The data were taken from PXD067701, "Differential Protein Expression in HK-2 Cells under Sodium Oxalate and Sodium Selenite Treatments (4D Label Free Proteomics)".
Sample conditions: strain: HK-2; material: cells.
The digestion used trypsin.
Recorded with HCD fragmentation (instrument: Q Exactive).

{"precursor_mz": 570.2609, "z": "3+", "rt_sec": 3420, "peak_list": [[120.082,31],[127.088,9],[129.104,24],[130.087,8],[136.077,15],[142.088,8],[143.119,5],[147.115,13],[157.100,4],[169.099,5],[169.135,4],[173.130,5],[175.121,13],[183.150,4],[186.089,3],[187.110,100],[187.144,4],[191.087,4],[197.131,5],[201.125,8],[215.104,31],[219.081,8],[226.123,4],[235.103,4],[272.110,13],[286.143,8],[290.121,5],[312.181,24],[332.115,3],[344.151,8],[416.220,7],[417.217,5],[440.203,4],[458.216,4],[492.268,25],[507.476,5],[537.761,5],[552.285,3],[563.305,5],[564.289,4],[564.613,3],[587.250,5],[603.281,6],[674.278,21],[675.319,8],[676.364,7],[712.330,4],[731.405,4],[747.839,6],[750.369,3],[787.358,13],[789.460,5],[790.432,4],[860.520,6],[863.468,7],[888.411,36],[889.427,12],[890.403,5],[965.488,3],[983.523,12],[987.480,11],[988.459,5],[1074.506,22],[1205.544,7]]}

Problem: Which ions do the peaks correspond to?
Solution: 173.13 int. VT-CO, 175.12 y1, 187.11 a2, 191.09 int. SM-CO, 201.13 int. VT, 215.10 b2, 219.08 int. SM, 272.11 int. ASM-H2O, 286.14 b3, 290.12 int. ASM, 312.18 y2, 537.76 y9++, 587.25 y4, 603.28 y10++, 674.28 y5, 747.84 y13++, 787.36 y6, 888.41 y7, 987.48 y8, 1074.51 y9, 1205.54 y10

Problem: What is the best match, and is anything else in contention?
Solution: DVASMMSVTLSC[Carbamidomethyl]DHR
Confidence: 0.99
Runners-up: none

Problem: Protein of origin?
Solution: Dihydrolipoyllysine-residue acetyltransferase component of pyruvate dehydrogenase complex, mitochondrial (DLAT, P10515), residues 607 to 621.

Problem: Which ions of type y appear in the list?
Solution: y1, y2, y4, y5, y6, y7, y8, y9, y10 and y13.

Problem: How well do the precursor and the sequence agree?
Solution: The m/z should be 570.2532 in theory, so the error is +13.4 ppm.